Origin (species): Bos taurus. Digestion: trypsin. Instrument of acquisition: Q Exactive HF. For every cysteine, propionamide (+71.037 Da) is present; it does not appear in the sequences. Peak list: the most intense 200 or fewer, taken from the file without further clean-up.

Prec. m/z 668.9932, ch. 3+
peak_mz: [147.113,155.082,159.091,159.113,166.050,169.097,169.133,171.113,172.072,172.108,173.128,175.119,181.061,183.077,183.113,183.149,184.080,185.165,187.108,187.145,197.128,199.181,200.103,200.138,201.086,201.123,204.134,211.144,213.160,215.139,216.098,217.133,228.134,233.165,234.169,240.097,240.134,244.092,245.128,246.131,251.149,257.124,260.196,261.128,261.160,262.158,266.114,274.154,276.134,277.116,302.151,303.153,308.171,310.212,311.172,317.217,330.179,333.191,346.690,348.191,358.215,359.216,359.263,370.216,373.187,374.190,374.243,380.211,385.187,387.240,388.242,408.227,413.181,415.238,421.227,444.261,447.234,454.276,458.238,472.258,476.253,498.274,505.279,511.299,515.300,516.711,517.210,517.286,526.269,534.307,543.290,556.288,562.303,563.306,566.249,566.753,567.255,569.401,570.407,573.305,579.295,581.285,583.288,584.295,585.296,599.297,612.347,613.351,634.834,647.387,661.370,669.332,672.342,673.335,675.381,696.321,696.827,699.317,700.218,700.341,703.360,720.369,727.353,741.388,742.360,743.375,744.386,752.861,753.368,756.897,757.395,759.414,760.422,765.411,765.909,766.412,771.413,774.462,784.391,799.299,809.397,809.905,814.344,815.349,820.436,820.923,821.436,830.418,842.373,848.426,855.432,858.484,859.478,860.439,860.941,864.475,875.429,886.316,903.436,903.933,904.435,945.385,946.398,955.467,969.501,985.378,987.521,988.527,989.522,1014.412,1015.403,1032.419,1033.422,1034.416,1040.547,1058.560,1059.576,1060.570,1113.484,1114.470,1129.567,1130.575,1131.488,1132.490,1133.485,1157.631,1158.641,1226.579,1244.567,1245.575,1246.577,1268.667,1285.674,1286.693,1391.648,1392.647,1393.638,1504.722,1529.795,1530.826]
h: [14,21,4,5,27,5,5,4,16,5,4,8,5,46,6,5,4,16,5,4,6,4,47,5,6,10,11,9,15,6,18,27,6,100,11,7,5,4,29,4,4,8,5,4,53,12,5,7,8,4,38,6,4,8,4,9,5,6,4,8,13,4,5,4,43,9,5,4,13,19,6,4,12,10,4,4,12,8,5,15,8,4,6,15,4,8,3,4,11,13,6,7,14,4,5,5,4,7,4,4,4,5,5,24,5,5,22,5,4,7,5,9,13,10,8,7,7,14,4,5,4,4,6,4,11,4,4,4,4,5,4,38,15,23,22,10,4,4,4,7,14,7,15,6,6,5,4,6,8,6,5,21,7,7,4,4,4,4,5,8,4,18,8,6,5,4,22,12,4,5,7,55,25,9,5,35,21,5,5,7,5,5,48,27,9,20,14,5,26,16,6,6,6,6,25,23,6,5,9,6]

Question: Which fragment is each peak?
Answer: 147.113 is y(1) | 159.091 is W immonium | 172.108 is a(2) | 183.077 is b(2)-NH3 | 184.080 is b(2)-NH3 isotope | 200.103 is b(2) | 240.097 is b(3)-NH3 | 257.124 is b(3) | 302.151 is int(GPF) | 303.153 is int(GPF) isotope | 333.191 is y(2) | 358.215 is int(PFL) | 359.216 is int(PFL) isotope | 374.243 is int(LFI) | 408.227 is int(FLF) | 447.234 is y(3) | 505.279 is int(PFLF) | 516.711 is y(8)^2 | 517.210 is y(8)^2 isotope | 566.249 is y(9)^2 | 566.753 is y(9)^2 isotope | 567.255 is y(9)^2 2nd isotope | 584.295 is y(4) | 585.296 is y(4) isotope | 696.321 is y(11)^2 | 696.827 is y(11)^2 isotope | 699.317 is y(5) | 743.375 is b(7)-H2O | 752.861 is y(12)^2 | 753.368 is y(12)^2 isotope | 814.344 is y(6) | 815.349 is y(6) isotope | 903.436 is y(15)^2 | 903.933 is y(15)^2 isotope | 904.435 is y(15)^2 2nd isotope | 945.385 is y(7) | 1014.412 is y(8)-H2O | 1015.403 is y(8)-NH3 | 1032.419 is y(8) | 1033.422 is y(8) isotope | 1034.416 is y(8) 2nd isotope | 1113.484 is y(9)-H2O | 1114.470 is y(9)-NH3 | 1131.488 is y(9) | 1132.490 is y(9) isotope | 1133.485 is y(9) 2nd isotope | 1226.579 is y(10)-H2O | 1244.567 is y(10) | 1245.575 is y(10) isotope | 1246.577 is y(10) 2nd isotope | 1391.648 is y(11) | 1392.647 is y(11) isotope | 1504.722 is y(12)

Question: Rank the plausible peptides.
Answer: AQGPFLFIVSMDDHNWK, 99%
Further peaks fit a co-eluting peptide: FLSQPFQVAEVFTGHLGK (3+, m/z 669.02): 204.134 is y(2) | 261.160 is b(2) | 317.217 is y(3) | 348.191 is b(3) | 454.276 is y(4) | 476.253 is b(4) | 511.299 is y(5) | 573.305 is b(5) | 612.347 is y(6) | 720.369 is b(6) | 759.414 is y(7) | 848.426 is b(7) | 858.484 is y(8) | 987.521 is y(9) | 1058.560 is y(10) | 1157.631 is y(11)